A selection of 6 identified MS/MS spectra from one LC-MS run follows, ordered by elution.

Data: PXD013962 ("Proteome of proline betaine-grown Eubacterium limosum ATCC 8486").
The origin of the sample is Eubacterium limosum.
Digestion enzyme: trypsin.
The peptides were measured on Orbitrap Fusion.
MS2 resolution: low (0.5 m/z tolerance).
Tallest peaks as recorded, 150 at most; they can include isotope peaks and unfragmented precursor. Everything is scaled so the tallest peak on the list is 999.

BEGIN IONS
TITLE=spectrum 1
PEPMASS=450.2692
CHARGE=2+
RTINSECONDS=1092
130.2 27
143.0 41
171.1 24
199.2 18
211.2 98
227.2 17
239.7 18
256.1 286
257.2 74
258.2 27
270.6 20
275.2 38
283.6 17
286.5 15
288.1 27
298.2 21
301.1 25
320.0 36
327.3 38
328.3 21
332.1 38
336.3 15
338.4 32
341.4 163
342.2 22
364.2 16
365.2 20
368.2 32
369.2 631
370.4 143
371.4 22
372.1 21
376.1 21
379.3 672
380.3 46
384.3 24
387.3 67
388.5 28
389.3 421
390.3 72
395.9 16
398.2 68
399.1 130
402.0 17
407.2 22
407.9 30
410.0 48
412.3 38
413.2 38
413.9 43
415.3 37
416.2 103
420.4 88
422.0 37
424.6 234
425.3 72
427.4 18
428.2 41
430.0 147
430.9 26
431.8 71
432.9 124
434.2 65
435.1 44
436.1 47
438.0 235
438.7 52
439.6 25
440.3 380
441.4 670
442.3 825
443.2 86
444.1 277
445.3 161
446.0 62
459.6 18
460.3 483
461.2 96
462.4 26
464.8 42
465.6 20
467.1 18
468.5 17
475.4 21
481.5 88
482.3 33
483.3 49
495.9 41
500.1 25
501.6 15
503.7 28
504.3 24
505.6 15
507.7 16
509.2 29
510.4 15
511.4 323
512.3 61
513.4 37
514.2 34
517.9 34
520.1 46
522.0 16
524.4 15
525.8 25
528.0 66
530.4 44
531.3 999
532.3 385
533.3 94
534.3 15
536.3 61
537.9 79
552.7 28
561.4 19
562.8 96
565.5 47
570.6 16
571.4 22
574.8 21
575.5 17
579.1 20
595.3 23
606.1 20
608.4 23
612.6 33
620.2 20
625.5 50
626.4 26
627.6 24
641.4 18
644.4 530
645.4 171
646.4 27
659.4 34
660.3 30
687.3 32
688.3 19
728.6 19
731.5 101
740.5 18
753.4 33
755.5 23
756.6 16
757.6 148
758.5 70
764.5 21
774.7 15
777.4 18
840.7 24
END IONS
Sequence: AALIAANQK - 99%
PTMs: none
Cleavages seen: 7 of 8
Measured neutral mass: 898.524 Da
Peak identities:
* 143.0 = b2
* 256.1 = b3
* 275.2 = y2
* 369.2 = b4
* 370.4 = b4 isotope
* 379.3 = y7++
* 389.3 = y3
* 390.3 = y3 isotope
* 440.3 = b5
* 441.4 = parent-H2O++
* 460.3 = y4
* 461.2 = y4 isotope
* 511.4 = b6
* 512.3 = b6 isotope
* 531.3 = y5
* 532.3 = y5 isotope
* 644.4 = y6
* 645.4 = y6 isotope
* 753.4 = b8
* 757.6 = y7
* 758.5 = y7 isotope

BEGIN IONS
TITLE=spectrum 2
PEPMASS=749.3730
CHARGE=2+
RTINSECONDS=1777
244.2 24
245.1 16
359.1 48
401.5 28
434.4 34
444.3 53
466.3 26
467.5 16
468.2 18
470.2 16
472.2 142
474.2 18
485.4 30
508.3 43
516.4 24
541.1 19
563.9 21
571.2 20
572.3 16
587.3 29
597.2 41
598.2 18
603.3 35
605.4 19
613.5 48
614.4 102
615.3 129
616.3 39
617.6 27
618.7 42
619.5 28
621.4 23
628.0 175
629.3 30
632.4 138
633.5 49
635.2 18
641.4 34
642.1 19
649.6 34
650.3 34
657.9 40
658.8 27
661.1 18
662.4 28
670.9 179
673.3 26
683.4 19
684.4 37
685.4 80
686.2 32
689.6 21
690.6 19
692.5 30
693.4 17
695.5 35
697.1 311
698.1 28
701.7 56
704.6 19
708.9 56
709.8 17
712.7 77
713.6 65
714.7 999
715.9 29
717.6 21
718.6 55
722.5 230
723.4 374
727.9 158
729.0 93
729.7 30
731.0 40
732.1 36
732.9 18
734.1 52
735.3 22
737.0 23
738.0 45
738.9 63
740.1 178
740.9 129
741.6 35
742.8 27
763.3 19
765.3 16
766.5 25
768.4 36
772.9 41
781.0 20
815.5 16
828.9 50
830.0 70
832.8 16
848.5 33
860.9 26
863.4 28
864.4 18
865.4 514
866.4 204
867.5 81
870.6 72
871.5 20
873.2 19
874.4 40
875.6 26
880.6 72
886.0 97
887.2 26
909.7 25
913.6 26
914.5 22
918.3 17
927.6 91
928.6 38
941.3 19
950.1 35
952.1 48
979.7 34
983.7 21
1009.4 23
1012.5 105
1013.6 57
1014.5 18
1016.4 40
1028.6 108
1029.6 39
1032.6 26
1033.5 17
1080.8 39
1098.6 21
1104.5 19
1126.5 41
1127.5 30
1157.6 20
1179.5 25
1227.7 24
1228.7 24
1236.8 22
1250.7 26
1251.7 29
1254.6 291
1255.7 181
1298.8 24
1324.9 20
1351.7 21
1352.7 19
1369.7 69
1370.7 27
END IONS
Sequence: KDPETGWAFFATK - 99%
PTMs: none
Cleavages seen: 10 of 12
Measured neutral mass: 1496.731 Da
Peak identities:
* 244.2 = b2
* 466.3 = y4
* 613.5 = y5
* 628.0 = y11++
* 684.4 = y6
* 685.4 = y12++
* 870.6 = y7
* 871.5 = y7 isotope
* 927.6 = y8
* 928.6 = y8 isotope
* 1028.6 = y9
* 1029.6 = y9 isotope
* 1032.6 = b9
* 1033.5 = b9 isotope
* 1179.5 = b10
* 1250.7 = b11
* 1254.6 = y11
* 1255.7 = y11 isotope
* 1369.7 = y12
* 1370.7 = y12 isotope

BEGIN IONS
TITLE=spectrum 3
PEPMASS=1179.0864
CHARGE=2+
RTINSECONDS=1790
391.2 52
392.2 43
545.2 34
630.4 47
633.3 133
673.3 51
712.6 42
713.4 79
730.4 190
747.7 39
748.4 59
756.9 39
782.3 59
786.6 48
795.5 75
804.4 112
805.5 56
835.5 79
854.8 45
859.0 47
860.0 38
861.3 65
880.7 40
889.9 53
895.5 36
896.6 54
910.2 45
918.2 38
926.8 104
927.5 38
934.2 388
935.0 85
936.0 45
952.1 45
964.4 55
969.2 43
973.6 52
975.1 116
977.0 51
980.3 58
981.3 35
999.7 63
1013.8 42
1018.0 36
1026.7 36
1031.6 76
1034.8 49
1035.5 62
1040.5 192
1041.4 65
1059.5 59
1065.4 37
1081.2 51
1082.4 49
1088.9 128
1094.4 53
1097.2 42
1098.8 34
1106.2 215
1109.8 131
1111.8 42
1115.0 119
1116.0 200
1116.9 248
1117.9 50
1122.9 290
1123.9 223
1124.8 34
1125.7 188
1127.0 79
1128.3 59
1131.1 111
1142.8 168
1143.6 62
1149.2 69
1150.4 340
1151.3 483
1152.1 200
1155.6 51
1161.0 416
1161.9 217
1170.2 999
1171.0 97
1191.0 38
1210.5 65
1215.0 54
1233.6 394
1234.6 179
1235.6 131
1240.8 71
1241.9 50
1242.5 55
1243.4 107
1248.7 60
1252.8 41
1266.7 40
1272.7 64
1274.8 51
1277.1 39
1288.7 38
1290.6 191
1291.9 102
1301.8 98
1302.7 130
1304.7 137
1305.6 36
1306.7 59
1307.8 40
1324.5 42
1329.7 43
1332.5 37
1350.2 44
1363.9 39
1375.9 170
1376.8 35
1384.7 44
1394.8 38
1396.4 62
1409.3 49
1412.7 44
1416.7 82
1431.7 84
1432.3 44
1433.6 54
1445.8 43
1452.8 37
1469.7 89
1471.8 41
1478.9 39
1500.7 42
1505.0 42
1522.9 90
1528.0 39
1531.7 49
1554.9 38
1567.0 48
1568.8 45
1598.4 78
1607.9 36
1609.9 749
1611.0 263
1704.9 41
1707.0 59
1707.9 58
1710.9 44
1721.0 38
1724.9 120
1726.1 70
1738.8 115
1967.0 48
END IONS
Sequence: EVFDKEPHANLLESDELLMK - 99%
PTMs: none
Cleavages seen: 7 of 19
Measured neutral mass: 2356.158 Da
Peak identities:
* 391.2 = y3
* 633.3 = y5
* 730.4 = b6-H2O or y6-H2O
* 835.5 = y7
* 934.2 = y16++
* 1035.5 = b9-H2O
* 1170.2 = parent-H2O++
* 1304.7 = y11
* 1305.6 = y11 isotope
* 1375.9 = y12 or b12-H2O
* 1522.9 = b13
* 1609.9 = y14
* 1611.0 = y14 isotope
* 1721.0 = y15-H2O
* 1724.9 = b15
* 1726.1 = b15 isotope
* 1738.8 = y15
* 1967.0 = b17

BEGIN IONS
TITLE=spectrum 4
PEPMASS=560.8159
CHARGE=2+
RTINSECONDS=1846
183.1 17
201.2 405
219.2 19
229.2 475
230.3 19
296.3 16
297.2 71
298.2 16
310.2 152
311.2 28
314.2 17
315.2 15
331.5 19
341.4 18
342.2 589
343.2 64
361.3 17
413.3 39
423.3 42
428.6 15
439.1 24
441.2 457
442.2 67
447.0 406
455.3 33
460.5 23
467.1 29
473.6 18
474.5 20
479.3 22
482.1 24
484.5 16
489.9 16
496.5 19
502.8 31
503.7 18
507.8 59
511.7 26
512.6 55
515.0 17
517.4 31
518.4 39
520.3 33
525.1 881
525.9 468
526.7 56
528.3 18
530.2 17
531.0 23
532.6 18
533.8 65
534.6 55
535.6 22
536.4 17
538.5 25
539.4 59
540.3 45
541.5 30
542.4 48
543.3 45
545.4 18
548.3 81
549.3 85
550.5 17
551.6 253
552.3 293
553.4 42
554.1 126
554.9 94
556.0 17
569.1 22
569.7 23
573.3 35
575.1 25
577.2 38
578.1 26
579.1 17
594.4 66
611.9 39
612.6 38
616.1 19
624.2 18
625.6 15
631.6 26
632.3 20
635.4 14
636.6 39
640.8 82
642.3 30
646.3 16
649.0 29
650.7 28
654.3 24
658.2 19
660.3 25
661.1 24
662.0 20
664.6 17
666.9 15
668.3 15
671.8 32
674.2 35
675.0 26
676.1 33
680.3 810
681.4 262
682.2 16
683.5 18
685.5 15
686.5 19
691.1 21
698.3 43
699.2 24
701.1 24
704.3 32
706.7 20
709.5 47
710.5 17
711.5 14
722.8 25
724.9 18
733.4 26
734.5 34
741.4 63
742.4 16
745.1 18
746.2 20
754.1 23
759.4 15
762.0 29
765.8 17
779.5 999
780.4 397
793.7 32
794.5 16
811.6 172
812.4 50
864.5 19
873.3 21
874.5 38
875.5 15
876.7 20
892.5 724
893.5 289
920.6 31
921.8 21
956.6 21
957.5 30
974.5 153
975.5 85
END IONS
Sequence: DLLVQEIYK - 99%
PTMs: none
Cleavages seen: 6 of 8
Measured neutral mass: 1119.617 Da
Peak identities:
* 201.2 = a2
* 229.2 = b2
* 310.2 = y2
* 342.2 = b3
* 441.2 = b4
* 442.2 = b4 isotope
* 447.0 = y7++
* 551.6 = parent-H2O++
* 680.3 = y5
* 698.3 = b6
* 699.2 = b6 isotope
* 779.5 = y6
* 780.4 = y6 isotope
* 811.6 = b7
* 812.4 = b7 isotope
* 874.5 = y7-H2O
* 892.5 = y7
* 893.5 = y7 isotope
* 956.6 = b8-H2O
* 957.5 = b8-NH3
* 974.5 = b8
* 975.5 = b8 isotope

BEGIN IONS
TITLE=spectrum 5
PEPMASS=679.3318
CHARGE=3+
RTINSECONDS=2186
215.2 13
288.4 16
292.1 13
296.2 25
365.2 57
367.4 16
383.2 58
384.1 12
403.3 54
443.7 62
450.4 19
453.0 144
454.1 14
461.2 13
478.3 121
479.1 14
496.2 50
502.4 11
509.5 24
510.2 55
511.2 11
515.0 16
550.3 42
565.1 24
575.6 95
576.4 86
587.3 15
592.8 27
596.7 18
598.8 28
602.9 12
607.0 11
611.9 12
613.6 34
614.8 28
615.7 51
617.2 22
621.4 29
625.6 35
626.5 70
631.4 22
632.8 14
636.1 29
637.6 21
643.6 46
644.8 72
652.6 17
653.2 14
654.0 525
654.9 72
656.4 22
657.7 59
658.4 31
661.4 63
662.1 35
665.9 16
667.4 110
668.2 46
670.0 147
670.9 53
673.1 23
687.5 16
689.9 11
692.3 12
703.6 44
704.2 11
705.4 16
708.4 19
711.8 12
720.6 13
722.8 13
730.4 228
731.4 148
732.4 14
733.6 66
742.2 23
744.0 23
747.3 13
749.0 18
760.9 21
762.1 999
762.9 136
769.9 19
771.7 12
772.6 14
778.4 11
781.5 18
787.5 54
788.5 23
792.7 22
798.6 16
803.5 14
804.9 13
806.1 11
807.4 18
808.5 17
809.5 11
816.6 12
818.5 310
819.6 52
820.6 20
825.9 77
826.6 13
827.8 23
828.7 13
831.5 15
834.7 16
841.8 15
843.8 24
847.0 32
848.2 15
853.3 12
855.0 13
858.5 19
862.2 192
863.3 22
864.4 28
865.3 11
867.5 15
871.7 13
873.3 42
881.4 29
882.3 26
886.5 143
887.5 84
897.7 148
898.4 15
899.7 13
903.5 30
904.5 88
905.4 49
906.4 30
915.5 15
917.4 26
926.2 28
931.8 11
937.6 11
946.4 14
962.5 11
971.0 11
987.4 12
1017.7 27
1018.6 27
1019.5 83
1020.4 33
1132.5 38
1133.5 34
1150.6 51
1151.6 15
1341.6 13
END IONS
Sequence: YQPELVGVMDPDAAFDLR - 99%
PTMs: none
Cleavages seen: 9 of 17
Measured neutral mass: 2034.974 Da
Peak identities:
* 403.3 = y3
* 453.0 = y8++
* 550.3 = y4
* 575.6 = y10++
* 621.4 = y5
* 625.6 = y11++
* 631.4 = b5
* 654.0 = y12++
* 703.6 = y13++
* 730.4 = b6
* 787.5 = b7
* 788.5 = b7 isotope
* 886.5 = b8
* 887.5 = b8 isotope
* 904.5 = y8
* 905.4 = y8 isotope
* 1017.7 = b9
* 1019.5 = y9
* 1020.4 = y9 isotope
* 1150.6 = y10
* 1151.6 = y10 isotope

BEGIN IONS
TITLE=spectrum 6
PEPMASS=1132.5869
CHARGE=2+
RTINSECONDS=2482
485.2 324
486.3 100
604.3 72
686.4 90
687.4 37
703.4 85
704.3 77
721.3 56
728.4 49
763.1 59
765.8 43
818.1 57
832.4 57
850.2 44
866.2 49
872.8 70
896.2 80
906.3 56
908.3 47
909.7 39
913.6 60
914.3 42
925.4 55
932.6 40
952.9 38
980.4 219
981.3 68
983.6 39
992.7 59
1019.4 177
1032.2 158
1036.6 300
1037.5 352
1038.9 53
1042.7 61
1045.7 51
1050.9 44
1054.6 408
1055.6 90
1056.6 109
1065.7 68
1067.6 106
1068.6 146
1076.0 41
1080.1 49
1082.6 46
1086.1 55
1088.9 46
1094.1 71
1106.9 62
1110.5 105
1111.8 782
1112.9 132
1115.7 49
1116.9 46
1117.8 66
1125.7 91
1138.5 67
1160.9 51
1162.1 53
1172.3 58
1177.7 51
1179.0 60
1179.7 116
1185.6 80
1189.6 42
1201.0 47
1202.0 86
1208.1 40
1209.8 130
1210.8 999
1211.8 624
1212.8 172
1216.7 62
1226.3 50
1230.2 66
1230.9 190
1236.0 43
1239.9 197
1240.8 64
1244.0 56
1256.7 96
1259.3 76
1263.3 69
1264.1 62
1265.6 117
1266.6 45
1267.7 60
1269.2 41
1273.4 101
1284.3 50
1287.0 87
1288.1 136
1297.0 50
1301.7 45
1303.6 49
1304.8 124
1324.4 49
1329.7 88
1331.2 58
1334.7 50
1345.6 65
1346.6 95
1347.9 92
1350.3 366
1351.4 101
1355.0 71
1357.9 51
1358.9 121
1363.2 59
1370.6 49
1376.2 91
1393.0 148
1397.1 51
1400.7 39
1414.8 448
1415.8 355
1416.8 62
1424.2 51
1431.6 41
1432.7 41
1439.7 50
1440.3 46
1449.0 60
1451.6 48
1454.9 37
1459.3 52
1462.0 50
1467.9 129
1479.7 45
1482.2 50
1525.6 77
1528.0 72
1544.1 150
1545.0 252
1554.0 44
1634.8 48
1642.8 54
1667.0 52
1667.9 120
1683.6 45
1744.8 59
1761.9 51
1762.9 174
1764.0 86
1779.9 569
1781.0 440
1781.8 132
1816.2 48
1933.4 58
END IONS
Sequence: NAFMGTVEGFPSLSDIIPQLK - 90%
PTMs: none
Cleavages seen: 6 of 20
Measured neutral mass: 2263.159 Da
Peak identities:
* 485.2 = y4
* 486.3 = y4 isotope
* 604.3 = b6-H2O
* 703.4 = b7-H2O
* 721.3 = b7
* 832.4 = b8-H2O
* 913.6 = y8
* 1037.5 = b10-NH3
* 1054.6 = b10
* 1055.6 = b10 isotope
* 1210.8 = y11
* 1211.8 = y11 isotope
* 1334.7 = b13-NH3
* 1357.9 = y12
* 1414.8 = y13
* 1415.8 = y13 isotope
* 1544.1 = y14
* 1761.9 = b17-H2O
* 1762.9 = b17-NH3
* 1764.0 = b17-NH3 isotope
* 1779.9 = b17
* 1781.0 = b17 isotope